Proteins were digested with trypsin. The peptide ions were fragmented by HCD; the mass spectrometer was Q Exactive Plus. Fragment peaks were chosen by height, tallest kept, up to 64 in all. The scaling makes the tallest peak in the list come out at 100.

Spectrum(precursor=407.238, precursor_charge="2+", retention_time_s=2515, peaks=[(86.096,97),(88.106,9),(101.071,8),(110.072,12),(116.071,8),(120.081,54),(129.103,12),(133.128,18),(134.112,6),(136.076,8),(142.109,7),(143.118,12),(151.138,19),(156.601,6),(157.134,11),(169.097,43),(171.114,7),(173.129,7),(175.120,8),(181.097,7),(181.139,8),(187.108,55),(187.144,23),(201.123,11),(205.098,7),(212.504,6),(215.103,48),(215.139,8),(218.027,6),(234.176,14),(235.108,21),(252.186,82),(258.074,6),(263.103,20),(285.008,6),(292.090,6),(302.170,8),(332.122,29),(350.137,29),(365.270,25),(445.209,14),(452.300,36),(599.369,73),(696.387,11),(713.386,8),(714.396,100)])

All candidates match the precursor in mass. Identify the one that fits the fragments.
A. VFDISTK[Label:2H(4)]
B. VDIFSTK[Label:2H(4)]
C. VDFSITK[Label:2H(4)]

Option C, VDFSITK[Label:2H(4)].

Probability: 0.99
Labelled peaks:
ion	m/z
immonium L/I	86.096
immonium F	120.081
y(1)-18	133.128
y(1)-17	134.112
y(1)	151.138
int(SI-28)	173.129
a(2)	187.108
int(IT-28)	187.144
int(SI)	201.123
b(2)	215.103
int(IT)	215.139
y(2)-18	234.176
int(FS)	235.108
y(2)	252.186
int(DF)	263.103
int(SIT)	302.170
int(DFS-18)	332.122
int(DFS)	350.137
y(3)	365.270
y(4)	452.300
y(5)	599.369
y(6)-18	696.387
y(6)	714.396